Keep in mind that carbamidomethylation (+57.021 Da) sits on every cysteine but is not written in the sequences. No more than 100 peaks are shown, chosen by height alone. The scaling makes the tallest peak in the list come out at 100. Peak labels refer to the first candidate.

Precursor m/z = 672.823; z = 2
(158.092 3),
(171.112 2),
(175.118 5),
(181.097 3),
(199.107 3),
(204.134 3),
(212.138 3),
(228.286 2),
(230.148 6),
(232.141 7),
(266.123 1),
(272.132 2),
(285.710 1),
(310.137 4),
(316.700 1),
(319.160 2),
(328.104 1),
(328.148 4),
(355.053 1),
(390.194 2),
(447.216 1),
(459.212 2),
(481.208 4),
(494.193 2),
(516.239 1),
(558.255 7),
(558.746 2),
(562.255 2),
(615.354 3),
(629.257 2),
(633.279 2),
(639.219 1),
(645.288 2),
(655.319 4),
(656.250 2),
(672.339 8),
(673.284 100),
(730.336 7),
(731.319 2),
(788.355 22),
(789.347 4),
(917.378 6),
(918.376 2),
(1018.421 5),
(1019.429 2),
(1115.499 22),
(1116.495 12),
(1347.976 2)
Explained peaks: y1-17 = 158.092, internal PT-28 = 171.112, y1 = 175.118, internal PT-18 = 181.097, internal PT = 199.107, b2-18 = 212.138, b2 = 230.148, y2 = 232.141, internal PTE-18 = 310.137, b6-17^2 = 319.160, internal PTE = 328.148, y10^2 = 558.255, y5 = 562.255, y7 = 788.355, y8 = 917.378, y8 M+1 = 918.376, y10 = 1115.499, y10 M+1 = 1116.495
Assignment: TKPTEPETNDGR (prob. 0.99)
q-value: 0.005
Source protein: C2 domain-containing protein (A0A8R2AJP2)
Position in protein: 155-166
Taxon: Bombyx mori
Neutral mass: 1343.631 Da
Order taken from the database: T1-K2, P3-T4, P6-E7, T8-D10

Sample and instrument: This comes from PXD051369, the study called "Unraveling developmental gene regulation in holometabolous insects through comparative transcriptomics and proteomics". Source organism: Bombyx mori. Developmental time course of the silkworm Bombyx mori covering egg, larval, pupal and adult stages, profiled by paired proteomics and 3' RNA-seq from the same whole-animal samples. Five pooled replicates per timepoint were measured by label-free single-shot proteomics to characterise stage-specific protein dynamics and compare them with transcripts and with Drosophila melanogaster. Experimental condition: material: whole animal; time: egg, freshly laid (white); stage: egg. The enzyme used for digestion was trypsin. Which instrument and fragmentation? Orbitrap Exploris 480 and HCD.